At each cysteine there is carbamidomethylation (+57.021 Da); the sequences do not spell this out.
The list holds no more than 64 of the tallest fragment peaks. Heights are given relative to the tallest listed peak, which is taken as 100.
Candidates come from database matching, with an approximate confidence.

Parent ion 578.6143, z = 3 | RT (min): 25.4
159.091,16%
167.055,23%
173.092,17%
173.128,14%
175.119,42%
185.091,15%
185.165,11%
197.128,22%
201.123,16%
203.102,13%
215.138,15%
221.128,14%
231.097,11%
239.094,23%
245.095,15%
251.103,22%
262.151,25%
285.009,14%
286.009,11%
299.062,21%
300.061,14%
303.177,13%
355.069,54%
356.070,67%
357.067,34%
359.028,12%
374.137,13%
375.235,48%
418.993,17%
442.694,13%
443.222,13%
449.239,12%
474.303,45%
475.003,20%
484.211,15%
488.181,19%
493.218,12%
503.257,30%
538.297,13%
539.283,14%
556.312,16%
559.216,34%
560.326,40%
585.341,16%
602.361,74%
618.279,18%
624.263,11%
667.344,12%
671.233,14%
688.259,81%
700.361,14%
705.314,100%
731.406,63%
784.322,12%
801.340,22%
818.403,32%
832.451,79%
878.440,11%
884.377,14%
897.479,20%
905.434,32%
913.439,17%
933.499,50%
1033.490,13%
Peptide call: PM[Oxidation]ENAELTTEQVLSR [strong, 90%]
Precursor mass error: -5.2 ppm | Bonds covered: 13 of 14 | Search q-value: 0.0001 | Stretches of unproven order: P1-M2
Peak labels: 173.128 = LS-CO internal, 175.119 = y1, 185.091 = TT-H2O internal, 197.128 = LT-H2O internal, 201.123 = LS internal, 203.102 = TT internal, 215.138 = LT internal, 231.097 = TE internal, 245.095 = b2, 262.151 = y2, 374.137 = b3, 375.235 = y3, 474.303 = y4, 488.181 = b4, 559.216 = b5, 585.341 = y5-NH3, 602.361 = y5, 624.263 = b6-CH4SO, 671.233 = b6-NH3, 688.259 = b6, 731.406 = y6, 784.322 = b7-NH3, 801.340 = b7, 832.451 = y7, 884.377 = b8-H2O, 933.499 = y8

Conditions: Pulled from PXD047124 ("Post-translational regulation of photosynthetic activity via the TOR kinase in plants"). This sample is of Nicotiana benthamiana origin. Experimental condition: material: leaf; treatment: biotin labelling; extract: streptavidin enrichment of biotinylated proteins. Peptides were produced with trypsin as the protease. The spectra come from Q Exactive, and fragmentation was by HCD.